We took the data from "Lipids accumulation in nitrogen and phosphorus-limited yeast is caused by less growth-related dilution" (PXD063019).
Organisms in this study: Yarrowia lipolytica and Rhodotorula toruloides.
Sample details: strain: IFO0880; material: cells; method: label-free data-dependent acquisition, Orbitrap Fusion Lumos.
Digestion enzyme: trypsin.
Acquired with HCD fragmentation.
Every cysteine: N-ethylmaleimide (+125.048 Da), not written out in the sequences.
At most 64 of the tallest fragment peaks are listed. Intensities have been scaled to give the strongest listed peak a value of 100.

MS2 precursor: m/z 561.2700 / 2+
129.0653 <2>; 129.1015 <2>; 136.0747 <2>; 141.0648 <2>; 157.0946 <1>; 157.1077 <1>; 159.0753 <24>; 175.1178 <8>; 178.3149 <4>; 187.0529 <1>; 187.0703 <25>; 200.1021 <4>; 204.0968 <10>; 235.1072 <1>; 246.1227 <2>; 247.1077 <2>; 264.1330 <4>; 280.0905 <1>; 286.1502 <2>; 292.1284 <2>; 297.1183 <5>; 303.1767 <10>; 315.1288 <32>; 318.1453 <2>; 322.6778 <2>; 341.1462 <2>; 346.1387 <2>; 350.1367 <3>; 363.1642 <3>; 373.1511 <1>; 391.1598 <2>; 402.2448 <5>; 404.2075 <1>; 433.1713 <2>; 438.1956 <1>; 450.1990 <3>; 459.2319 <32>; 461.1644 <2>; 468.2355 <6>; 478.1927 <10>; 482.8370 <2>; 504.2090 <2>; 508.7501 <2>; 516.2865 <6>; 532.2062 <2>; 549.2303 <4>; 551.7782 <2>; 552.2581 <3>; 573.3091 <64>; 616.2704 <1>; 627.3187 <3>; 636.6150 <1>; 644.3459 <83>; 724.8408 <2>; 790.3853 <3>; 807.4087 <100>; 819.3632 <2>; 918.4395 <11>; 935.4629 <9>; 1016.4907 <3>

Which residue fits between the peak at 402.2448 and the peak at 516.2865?
For a gap of 114.0417, the match is asparagine (N), with residue mass 114.0429.

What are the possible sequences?
DAQYAGNVQR (prob. 0.99)

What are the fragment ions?
175.1178  y(1)+
303.1767  y(2)+
402.2448  y(3)+
516.2865  y(4)+
573.3091  y(5)+
644.3459  y(6)+
322.6778  y(6)++
807.4087  y(7)+
404.2075  y(7)++
935.4629  y(8)+
468.2355  y(8)++
187.0703  b(2)+
315.1288  b(3)+
478.1927  b(4)+
549.2303  b(5)+
819.3632  b(8)+
157.1077  y(1)-H2O+
286.1502  y(2)-NH3+
627.3187  y(6)-NH3+
790.3853  y(7)-NH3+
918.4395  y(8)-NH3+
297.1183  b(3)-H2O+
461.1644  b(4)-NH3+
532.2062  b(5)-NH3+
159.0753  a(2)+
450.1990  a(4)+
552.2581  parent-H2O++
129.0653  internal AG
200.1021  internal AQ
235.1072  internal YA
264.1330  internal QY-CO
292.1284  internal QY
363.1642  internal AQY
136.0747  immonium Y

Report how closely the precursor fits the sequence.
A theoretical m/z of 561.2703 puts the error at -0.6 ppm.

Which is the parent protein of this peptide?
Major facilitator superfamily domain-containing protein (AAT19DRAFT_11249, A0A2S9ZXL2, Rhodotorula toruloides), residues 11 to 20; it is shared, with other genes numbering 1.

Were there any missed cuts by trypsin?
No site was missed.